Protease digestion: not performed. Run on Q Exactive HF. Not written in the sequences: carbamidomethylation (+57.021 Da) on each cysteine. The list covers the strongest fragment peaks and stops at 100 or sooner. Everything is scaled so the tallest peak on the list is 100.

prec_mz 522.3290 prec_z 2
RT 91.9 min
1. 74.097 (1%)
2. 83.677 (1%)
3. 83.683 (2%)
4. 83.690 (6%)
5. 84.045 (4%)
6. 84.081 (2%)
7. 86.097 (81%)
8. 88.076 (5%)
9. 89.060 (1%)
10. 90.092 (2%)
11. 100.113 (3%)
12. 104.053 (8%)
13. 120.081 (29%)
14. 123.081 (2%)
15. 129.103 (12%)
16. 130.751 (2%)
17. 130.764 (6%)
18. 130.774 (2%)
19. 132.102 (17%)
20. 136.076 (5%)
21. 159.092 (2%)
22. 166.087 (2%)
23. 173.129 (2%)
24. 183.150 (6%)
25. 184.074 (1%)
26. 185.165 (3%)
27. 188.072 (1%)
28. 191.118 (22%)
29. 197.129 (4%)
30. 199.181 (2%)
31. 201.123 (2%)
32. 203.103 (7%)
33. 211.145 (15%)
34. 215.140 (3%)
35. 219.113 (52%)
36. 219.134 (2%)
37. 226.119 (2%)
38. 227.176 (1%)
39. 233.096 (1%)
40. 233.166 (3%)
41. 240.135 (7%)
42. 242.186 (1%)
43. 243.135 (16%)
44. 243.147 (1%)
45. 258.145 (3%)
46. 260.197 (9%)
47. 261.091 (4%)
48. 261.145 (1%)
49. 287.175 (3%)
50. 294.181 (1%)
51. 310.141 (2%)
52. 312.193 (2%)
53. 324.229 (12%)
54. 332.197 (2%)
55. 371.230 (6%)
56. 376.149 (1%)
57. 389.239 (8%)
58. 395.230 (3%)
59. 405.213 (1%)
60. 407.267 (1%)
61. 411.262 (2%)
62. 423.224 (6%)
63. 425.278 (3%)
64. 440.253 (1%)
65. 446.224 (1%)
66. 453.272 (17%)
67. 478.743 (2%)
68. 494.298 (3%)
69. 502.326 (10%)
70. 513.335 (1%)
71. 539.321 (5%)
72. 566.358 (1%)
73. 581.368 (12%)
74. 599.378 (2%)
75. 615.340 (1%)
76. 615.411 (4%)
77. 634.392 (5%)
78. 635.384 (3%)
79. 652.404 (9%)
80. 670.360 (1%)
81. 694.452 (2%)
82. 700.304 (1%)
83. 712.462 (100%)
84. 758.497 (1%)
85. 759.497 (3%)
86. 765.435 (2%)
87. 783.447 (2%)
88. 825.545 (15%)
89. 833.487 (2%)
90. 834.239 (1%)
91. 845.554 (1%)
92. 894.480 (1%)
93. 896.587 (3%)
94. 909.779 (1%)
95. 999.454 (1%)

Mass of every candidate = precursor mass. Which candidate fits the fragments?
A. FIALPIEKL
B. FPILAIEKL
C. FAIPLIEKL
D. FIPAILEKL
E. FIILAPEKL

It is C, FAIPLIEKL.

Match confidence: 99%
Fragment ions: 132.102 [y1] | 260.197 [y2] | 389.239 [y3] | 502.326 [y4] | 615.411 [y5] | 712.462 [y6] | 825.545 [y7] | 896.587 [y8] | 219.113 [b2] | 332.197 [b3] | 242.186 [y2-H2O] | 371.230 [y3-H2O] | 694.452 [y6-H2O] | 191.118 [a2] | 183.150 [internal IP-CO] | 199.181 [internal LI-CO] | 211.145 [internal IP] | 215.140 [internal IE-CO] | 227.176 [internal LI] | 240.135 [internal EK-H2O] | 243.135 [internal IE] | 258.145 [internal EK] | 324.229 [internal IPL] | 453.272 [internal PLIE] | 581.368 [internal PLIEK] | 84.045 [E-H2O immonium] | 84.081 [K-NH3 immonium] | 86.097 [L/I immonium] | 120.081 [F immonium]